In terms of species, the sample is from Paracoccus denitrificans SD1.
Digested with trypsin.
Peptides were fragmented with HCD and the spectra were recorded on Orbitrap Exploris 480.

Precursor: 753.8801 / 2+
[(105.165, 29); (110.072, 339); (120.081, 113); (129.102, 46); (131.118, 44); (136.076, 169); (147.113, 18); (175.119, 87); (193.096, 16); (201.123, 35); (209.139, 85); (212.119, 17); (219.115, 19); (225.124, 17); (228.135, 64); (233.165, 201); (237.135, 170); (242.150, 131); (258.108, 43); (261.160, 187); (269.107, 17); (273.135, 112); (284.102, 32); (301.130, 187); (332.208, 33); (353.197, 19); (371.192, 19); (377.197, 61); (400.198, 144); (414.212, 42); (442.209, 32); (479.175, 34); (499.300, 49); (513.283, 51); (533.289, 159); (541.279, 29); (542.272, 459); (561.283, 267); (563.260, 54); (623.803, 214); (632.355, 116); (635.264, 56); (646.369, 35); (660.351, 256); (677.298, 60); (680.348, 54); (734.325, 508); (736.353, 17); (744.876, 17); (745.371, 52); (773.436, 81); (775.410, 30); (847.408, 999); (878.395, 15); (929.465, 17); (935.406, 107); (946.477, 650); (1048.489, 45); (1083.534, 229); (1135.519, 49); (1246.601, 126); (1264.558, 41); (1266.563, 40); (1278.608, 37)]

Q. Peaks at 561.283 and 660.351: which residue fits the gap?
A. A difference of 99.068 is observed; it matches valine (V), residue mass 99.068.

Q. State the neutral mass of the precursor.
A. It comes to 1505.746 Da, via (m/z − 1.00728) × 2.

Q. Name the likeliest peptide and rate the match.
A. FLYHVLGNGEAMR (0.99)

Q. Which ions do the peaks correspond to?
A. immonium H at 110.072; immonium F at 120.081; immonium Y at 136.076; y1 at 175.119; int. HV-CO at 209.139; a2 at 233.165; int. HV at 237.135; int. GEA at 258.108; b2 at 261.160; int. YH-CO at 273.135; int. YH at 301.130; y3 at 377.197; int. YHV at 400.198; int. LYH at 414.212; int. LYHV at 513.283; a4 at 533.289; y10^2+ at 542.272; b4 at 561.283; y5 at 563.260; y11^2+ at 623.803; a5 at 632.355; b5 at 660.351; y6 at 677.298; y12^2+ at 680.348; y7 at 734.325; p-H2O^2+ at 744.876; p-NH3^2+ at 745.371; b6 at 773.436; y8 at 847.408; y9 at 946.477; y10 at 1083.534; y11 at 1246.601

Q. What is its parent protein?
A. ErfK/YbiS/YcfS/YnhG family protein (Pden_0807, A1B075), residues 85 to 97.

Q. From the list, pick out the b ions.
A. b2, b4, b5 and b6.

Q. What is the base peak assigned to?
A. The ion observed at m/z 847.408 is y8. It represents the last 8 residues (LGNGEAMR), charge 1+.

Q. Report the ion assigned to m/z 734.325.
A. It is y7 at m/z 734.325: the last 7 residues (GNGEAMR), charge 1+.